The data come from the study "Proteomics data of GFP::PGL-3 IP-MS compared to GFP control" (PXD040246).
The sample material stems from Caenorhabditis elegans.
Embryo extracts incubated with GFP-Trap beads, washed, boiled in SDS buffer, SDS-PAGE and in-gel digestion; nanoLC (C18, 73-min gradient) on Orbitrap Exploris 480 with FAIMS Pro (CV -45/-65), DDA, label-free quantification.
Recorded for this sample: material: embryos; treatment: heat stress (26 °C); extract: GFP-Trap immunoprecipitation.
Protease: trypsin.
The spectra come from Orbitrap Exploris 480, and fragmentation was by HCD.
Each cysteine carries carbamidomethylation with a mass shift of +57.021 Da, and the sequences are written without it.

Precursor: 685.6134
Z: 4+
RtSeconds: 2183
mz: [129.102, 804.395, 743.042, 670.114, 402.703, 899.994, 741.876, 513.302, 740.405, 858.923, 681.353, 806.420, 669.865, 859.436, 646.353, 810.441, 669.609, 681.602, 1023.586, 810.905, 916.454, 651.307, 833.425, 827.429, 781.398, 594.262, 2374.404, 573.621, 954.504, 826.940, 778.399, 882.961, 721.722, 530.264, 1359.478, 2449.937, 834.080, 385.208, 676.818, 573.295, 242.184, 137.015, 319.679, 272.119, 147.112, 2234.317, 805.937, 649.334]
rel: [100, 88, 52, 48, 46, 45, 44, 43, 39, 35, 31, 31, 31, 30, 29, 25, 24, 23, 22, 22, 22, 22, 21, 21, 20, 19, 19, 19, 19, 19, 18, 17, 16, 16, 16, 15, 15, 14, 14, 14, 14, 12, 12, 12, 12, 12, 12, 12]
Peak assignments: {"y6": 594.262, "y8 +PI": 804.395, "y8++": 402.703, "y13++": 649.334, "y16++ +GGA": 741.876, "y18++ +PH": 858.923, "y23+++": 743.042, "y24+++ +D": 781.398, "y26+++ +GV": 833.425, "b2 +KL": 242.184, "b5 +GVD": 513.302, "b10": 1023.586, "b19++": 899.994, "y6-CH4SO": 530.264, "y8-CH4SO": 740.405, "b17-H2O++": 805.937, "b17-NH3++": 806.420, "precursor-CH4SO++++": 669.609, "precursor-NH3++++": 681.353, "internal LGVD": 385.208, "precursor-CH4SO++++ isotope": 669.865, "precursor-CH4SO++++ 2nd isotope": 670.114, "precursor-NH3++++ isotope": 681.602}
Leading candidate: KLGVDPSLVNPHGGAVSIGHPIGM(ox)SGAR, strong, 90%
Formula: C118H195N37O36S | Protein: Acetyl-CoA acetyltransferase homolog, mitochondrial (kat-1, Q22100) | Residues the ladder does not order: K1-L2, G3-V4, P6-N10, P11-H12, G13-A15, V16-G19, P21-I22, G23-R28